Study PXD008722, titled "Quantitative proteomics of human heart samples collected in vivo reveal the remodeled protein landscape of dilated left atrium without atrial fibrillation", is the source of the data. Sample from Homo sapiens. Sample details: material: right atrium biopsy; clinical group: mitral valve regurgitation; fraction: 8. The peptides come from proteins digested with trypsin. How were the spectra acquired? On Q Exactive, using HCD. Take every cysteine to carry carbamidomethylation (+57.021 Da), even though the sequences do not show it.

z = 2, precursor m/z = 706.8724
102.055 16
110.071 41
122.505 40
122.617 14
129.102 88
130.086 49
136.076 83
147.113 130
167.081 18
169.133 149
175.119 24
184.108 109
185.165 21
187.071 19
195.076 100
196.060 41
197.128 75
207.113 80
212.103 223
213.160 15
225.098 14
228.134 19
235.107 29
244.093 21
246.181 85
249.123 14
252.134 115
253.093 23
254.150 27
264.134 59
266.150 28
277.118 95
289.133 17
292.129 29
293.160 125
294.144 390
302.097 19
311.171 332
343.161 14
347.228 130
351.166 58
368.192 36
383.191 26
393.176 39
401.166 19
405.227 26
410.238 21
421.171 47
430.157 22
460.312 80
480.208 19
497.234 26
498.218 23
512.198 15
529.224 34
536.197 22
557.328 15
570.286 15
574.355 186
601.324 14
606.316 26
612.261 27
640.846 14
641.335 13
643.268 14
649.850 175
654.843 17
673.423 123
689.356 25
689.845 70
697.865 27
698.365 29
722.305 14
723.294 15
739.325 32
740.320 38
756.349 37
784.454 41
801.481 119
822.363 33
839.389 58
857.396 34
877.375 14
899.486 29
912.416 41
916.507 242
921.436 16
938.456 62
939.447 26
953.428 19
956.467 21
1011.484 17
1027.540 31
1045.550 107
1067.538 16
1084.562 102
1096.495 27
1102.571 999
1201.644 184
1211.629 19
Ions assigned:
* 102.055 = E immonium
* 129.102 = y1-H2O
* 130.086 = y1-NH3
* 147.113 = y1
* 169.133 = PV-CO internal
* 184.108 = a2
* 187.071 = GE internal
* 195.076 = b2-NH3
* 197.128 = PV internal
* 212.103 = b2
* 228.134 = QV internal
* 244.093 = DQ internal
* 246.181 = y2
* 254.150 = PVG internal
* 293.160 = b3-H2O
* 294.144 = b3-NH3
* 302.097 = GED internal
* 311.171 = b3
* 343.161 = DQV internal
* 347.228 = y3
* 351.166 = b4-NH3
* 368.192 = b4
* 383.191 = PVGE internal
* 401.166 = VGED internal
* 430.157 = GEDQ internal
* 460.312 = y4
* 480.208 = b5-NH3
* 497.234 = b5
* 498.218 = PVGED internal
* 557.328 = y5-NH3
* 574.355 = y5
* 601.324 = y11^2
* 612.261 = b6
* 640.846 = y12-H2O^2
* 641.335 = y12-NH3^2
* 649.850 = y12^2
* 673.423 = y6
* 697.865 = parent-H2O^2
* 698.365 = parent-H2O^2 M+1
* 722.305 = b7-H2O
* 723.294 = b7-NH3
* 740.320 = b7
* 784.454 = y7-NH3
* 801.481 = y7
* 822.363 = b8-NH3
* 839.389 = b8
* 899.486 = y8-NH3
* 916.507 = y8
* 953.428 = b9
* 1027.540 = y9-H2O
* 1045.550 = y9
* 1084.562 = y10-H2O
* 1102.571 = y10
* 1201.644 = y11
Plausible peptides:
  NPVGEDQVNLTVK	99%
Modifications: none
Calculated mass: 1411.7307 Da
Error: -0.3 ppm
Intensity explained: 77%
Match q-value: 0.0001
Protein match: Myosin-binding protein C, cardiac-type (MYBPC3, Q14896)
Residues: 755-767
Species: Homo sapiens
Precursor neutral mass: 1411.730 Da
Stretches of unproven order: none